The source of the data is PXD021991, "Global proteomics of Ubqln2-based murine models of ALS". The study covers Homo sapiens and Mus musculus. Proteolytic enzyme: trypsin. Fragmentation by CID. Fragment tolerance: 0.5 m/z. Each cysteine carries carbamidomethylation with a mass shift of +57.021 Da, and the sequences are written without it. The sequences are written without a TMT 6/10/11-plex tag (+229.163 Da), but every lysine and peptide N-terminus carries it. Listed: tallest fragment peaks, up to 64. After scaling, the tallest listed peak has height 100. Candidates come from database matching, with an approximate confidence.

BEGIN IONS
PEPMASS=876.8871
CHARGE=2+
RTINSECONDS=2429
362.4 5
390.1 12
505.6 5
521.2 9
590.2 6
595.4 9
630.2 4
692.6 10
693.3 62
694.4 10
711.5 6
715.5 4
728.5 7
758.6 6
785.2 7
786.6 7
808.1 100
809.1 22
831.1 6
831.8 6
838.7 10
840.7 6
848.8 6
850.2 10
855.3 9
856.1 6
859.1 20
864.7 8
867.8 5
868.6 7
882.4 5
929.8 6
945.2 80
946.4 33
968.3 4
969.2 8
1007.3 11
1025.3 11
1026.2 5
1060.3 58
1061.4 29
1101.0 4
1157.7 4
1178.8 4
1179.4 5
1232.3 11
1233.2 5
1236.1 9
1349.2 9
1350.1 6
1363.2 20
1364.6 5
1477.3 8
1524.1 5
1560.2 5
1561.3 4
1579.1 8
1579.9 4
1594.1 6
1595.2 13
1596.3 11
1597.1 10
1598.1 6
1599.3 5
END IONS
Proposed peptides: {"CMGDDCGPGGIQTR": 0.99}
Modified residues: only the fixed ones; Precursor mass error: +0.2 ppm; Share of listed intensity explained: 66%; Bond coverage: 10 of 13; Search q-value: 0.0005; From protein: Thrombospondin type-1 domain-containing protein 7A (Thsd7a, Q69ZU6); Neutral mass: 1751.760 Da
Assignments: b5+ at 808.1; y9+ at 945.2; b4+ at 693.3; y10+ at 1060.3; y9+ iso1 at 946.4; y10+ iso1 at 1061.4; b5+ iso1 at 809.1; y13+ at 1363.2; b1+ at 390.1; b7+ at 1025.3; y12+ at 1232.3; b7-H2O+ at 1007.3; b4+ iso1 at 694.4; b2+ at 521.2; b11+ at 1349.2; b10+ at 1236.1; b12+ at 1477.3; y8+ at 785.2; b11+ iso1 at 1350.1; p-H2O++ at 867.8; y12+ iso1 at 1233.2; b9+ at 1179.4; b7+ iso1 at 1026.2; b6+ at 968.3